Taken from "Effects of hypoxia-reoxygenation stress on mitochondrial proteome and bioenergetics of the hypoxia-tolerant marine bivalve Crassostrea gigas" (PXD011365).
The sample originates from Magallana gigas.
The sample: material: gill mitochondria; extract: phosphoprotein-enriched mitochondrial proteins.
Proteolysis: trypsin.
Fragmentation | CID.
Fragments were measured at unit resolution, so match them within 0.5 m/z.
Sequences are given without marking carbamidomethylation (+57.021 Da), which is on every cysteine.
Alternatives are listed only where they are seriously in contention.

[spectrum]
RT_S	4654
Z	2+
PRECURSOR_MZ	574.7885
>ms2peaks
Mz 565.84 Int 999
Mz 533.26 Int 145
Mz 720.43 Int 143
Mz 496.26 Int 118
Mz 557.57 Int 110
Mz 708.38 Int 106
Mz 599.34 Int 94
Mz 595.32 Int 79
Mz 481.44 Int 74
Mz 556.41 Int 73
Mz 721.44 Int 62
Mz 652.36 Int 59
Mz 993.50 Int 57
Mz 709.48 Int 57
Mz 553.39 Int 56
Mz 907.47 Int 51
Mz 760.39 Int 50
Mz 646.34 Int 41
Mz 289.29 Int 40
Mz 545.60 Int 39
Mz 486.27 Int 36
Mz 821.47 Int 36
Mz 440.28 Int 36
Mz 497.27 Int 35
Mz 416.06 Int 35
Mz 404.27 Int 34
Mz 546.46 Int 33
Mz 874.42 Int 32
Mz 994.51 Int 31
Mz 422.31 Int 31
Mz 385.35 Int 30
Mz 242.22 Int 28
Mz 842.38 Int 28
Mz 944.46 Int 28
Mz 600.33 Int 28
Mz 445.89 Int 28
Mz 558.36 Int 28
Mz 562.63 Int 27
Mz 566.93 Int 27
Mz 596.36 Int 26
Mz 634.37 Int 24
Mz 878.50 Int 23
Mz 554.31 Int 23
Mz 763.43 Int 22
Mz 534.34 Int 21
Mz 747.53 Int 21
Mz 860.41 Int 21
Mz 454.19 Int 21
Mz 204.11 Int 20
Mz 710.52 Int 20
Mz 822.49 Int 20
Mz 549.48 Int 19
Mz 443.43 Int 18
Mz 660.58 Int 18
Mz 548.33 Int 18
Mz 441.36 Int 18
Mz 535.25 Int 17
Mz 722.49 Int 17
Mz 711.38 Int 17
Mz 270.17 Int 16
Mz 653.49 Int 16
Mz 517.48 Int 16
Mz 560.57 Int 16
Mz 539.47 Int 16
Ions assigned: 289.29 is y2; 404.27 is y3; 533.26 is y4; 646.34 is y5; 760.39 is y6; 907.47 is y7; 242.22 is b2; 860.41 is b7; 486.27 is b4-NH3; 599.34 is b5-NH3; 842.38 is b7-H2O; 565.84 is prec-H2O++; 534.34 is y4 iso1; 600.33 is b5-NH3 iso1
Proposed sequence: QLFNIEDNR (confidence 99%)
Elemental formula: C49H77N15O17 | Calculated mass: 1147.5622 Da | Intensity explained: 46% | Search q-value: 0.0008 | Protein: EF-hand domain-containing protein (A0A8W8JXS6) | Protein positions: 187-195 | Protein's organism: Magallana gigas